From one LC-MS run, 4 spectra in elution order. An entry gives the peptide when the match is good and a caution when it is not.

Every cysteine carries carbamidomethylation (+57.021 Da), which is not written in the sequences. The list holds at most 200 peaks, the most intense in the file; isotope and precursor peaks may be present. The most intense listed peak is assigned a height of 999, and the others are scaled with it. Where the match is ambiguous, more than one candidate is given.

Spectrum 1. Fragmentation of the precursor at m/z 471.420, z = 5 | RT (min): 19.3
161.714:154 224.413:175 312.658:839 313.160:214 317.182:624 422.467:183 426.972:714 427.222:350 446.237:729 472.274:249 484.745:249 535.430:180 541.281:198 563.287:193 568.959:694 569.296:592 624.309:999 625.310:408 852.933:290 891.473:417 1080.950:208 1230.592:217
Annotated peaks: no ion series assigned
Potential peptides: unknown

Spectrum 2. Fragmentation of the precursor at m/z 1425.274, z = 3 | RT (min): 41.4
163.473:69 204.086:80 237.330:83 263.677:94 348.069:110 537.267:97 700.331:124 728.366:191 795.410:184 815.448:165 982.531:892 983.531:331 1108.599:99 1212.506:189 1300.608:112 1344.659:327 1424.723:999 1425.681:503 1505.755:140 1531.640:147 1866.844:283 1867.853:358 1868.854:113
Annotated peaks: no ion series assigned
Potential peptides: unidentified

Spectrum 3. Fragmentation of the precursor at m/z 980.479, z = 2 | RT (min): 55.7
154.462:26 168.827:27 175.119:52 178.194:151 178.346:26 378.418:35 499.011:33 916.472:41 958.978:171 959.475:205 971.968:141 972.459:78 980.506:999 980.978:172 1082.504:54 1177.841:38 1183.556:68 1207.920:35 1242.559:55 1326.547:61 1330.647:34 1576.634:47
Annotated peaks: no ion series assigned
Potential peptides: unassigned

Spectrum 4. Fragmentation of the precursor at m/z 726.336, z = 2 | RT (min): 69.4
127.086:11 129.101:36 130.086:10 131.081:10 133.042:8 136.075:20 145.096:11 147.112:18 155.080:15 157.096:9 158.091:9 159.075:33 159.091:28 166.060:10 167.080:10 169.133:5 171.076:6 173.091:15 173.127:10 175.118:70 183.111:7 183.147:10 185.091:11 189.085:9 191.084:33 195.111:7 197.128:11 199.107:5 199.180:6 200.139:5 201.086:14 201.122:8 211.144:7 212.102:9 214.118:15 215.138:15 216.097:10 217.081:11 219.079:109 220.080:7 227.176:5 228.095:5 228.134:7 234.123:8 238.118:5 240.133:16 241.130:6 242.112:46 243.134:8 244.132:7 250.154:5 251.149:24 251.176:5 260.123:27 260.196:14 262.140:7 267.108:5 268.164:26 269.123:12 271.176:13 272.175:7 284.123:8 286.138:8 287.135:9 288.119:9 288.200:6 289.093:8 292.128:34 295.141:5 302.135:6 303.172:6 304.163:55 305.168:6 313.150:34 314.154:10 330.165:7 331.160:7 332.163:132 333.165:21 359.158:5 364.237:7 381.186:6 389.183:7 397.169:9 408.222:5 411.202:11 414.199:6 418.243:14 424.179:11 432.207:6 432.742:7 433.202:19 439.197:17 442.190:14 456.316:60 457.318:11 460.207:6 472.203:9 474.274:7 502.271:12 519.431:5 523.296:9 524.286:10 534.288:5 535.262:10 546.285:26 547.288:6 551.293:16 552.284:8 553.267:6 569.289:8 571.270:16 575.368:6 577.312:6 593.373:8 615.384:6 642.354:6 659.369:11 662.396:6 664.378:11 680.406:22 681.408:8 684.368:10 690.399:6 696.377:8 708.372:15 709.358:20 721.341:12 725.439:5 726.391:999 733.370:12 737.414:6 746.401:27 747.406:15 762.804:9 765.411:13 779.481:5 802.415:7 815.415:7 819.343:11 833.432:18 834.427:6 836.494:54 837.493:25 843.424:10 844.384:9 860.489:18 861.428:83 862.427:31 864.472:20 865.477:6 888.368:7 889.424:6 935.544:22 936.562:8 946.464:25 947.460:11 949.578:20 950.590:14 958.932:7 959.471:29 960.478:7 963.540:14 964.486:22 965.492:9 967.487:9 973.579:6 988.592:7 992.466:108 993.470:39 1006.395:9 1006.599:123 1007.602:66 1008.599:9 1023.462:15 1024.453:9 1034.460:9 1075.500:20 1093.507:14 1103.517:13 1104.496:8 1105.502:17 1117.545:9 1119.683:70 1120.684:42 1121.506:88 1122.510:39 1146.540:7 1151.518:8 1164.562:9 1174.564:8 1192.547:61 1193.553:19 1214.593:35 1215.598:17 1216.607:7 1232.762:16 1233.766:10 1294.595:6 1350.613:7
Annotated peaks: no ion series assigned
Potential peptides: not identified

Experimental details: This sample is of Homo sapiens origin. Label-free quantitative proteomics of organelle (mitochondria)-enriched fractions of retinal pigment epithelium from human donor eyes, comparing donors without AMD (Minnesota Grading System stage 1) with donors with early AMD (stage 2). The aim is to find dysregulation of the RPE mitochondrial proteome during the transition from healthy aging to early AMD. Recorded for this sample: material: retinal pigment epithelium, organelle-enriched fraction; clinical group: early AMD (Minnesota Grading System stage 2). Protease: trypsin. Acquired on Orbitrap Fusion Lumos.